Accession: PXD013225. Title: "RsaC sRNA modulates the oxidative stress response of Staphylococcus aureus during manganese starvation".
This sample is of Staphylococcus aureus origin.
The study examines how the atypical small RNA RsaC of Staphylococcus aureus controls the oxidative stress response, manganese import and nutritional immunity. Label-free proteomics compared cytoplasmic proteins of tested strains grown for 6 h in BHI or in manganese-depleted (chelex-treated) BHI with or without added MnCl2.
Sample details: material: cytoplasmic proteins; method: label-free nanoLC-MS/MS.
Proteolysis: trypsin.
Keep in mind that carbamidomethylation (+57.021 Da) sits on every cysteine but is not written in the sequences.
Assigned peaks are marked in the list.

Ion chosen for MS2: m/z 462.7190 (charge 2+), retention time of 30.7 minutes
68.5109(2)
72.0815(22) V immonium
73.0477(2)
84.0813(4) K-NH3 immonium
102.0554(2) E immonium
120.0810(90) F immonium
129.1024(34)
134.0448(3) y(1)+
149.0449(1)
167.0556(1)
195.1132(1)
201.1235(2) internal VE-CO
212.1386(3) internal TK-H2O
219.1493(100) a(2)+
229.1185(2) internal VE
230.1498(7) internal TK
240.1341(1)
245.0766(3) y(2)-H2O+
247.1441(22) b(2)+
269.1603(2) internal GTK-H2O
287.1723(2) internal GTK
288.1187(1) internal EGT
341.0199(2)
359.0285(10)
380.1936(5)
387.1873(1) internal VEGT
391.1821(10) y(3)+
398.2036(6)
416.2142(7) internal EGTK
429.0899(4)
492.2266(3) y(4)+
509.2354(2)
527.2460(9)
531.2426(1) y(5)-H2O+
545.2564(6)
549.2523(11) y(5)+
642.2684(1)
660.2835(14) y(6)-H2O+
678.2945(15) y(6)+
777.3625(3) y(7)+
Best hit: FVEGTKED
ID confidence: 0.99
Chemical formula: C40H61N9O16
Theoretical neutral mass: 923.4236 Da
Precursor error: -0.2 ppm
Matched intensity: 79%
Order taken from the database: K6-E7